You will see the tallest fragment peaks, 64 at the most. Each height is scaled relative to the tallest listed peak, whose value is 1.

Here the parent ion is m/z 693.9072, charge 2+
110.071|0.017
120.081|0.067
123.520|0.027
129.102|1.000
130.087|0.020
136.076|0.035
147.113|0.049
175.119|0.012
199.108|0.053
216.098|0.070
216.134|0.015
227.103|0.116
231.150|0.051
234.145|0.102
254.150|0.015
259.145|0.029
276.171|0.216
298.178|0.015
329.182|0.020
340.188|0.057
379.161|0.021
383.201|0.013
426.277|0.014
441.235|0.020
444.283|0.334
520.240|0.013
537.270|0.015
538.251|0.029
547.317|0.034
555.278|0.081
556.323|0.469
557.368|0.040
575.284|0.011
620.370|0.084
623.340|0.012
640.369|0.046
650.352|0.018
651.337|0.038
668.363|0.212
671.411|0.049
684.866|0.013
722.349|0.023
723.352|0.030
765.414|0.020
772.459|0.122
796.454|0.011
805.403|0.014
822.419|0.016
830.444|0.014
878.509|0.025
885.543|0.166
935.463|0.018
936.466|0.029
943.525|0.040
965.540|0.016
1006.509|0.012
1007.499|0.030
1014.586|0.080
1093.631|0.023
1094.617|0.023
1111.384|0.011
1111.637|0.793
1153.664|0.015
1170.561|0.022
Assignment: FKPELTNIPISK, probability 0.99
Mods: none
Theoretical neutral mass: 1385.7919 Da
Share of listed intensity explained: 87%
Backbone bonds with an ion: 10 of 11
Protein match: ATP/GTP-binding site motif A (P-loop):PUA domain:Queuine/other tRNA-ribosyltransferase:Uncharacterized domain 2 (MMP1595, Q6LWV9)
Measured neutral mass: 1385.800 Da
Labelled peaks:
120.081: immonium F
129.102: y1-H2O
130.087: y1-NH3
147.113: y1
199.108: int(PE-CO)
216.098: int(TN)
216.134: y2-H2O
227.103: int(PE)
234.145: y2
259.145: b2-NH3
276.171: b2
298.178: int(PIS)
329.182: int(LTN)
340.188: int(PEL)
426.277: y4-H2O
441.235: int(PELT)
444.283: y4
547.317: y10-H2O^2
555.278: int(PELTN)
556.323: y10^2
557.368: y5
620.370: y11^2
668.363: int(PELTNI)
671.411: y6
772.459: y7
830.444: b7
885.543: y8
943.525: b8
1014.586: y9
1093.631: y10-H2O
1094.617: y10-NH3
1111.637: y10
1153.664: b10

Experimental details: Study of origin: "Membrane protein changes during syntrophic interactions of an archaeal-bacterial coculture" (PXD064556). Species listed for the study: Nitratidesulfovibrio vulgaris str. Hildenborough and Methanococcus maripaludis S2. The sample: treatment: monoculture; material: whole cells; medium: CCMA medium, anaerobic, 37 °C; time: stationary phase. Digestion of the proteins employed trypsin. Recorded with HCD fragmentation (instrument: Orbitrap Exploris 480).